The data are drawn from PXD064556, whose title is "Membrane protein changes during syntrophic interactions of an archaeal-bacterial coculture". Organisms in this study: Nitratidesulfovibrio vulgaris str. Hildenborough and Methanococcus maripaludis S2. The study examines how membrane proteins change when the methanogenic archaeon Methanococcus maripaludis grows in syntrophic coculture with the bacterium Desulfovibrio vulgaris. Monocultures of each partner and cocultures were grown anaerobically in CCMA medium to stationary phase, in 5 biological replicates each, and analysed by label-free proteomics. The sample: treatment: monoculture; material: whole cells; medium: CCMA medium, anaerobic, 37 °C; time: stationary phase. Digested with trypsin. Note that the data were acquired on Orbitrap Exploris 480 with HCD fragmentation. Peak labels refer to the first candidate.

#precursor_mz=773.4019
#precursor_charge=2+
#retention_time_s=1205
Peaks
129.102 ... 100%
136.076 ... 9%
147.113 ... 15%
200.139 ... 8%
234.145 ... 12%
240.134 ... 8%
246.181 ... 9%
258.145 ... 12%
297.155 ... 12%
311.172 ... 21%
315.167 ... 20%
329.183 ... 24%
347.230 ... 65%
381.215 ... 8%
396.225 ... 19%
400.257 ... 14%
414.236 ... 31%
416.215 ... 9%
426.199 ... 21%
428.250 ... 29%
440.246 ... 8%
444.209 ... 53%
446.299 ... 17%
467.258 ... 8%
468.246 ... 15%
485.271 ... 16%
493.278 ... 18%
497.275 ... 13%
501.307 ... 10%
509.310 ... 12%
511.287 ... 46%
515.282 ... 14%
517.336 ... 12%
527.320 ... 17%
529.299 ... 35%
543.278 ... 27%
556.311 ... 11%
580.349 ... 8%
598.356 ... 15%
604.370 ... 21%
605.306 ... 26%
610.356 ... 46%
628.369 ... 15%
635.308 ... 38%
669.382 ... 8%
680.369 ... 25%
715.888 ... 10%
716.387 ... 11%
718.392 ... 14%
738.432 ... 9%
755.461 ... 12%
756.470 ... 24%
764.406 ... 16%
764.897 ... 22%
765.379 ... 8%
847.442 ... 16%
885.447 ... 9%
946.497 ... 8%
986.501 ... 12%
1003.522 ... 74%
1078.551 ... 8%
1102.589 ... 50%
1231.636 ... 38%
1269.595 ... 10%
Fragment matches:
- y1+, 147.113
- y2+, 234.145
- y3+, 381.215
- y4+, 468.246
- y5+, 605.306
- y6+, 718.392
- y7+, 847.442
- y8+, 946.497
- y9+, 1003.522
- y10+, 1102.589
- y11+, 1231.636
- y12++, 680.369
- y13++, 715.888
- b3+, 315.167
- b4+, 444.209
- b5+, 543.278
- b10+, 1078.551
- y1-H2O+, 129.102
- y9-NH3+, 986.501
- b3-H2O+, 297.155
- b4-H2O+, 426.199
- a4+, 416.215
- a5+, 515.282
- AKE-H2O internal, 311.172
- AKE internal, 329.183
- KEVG internal, 414.236
- AKEV internal, 428.250
- y13++ iso1, 716.387
Best hit: DAKEVGVEIHSFSK (0.99)
PTMs: none
Matched intensity: 53%
Backbone bonds with an ion: 13 of 13
Protein: LL-diaminopimelate aminotransferase (dapL, Q6LX26)
Taxon: Methanococcus maripaludis
Residues the ladder does not order: none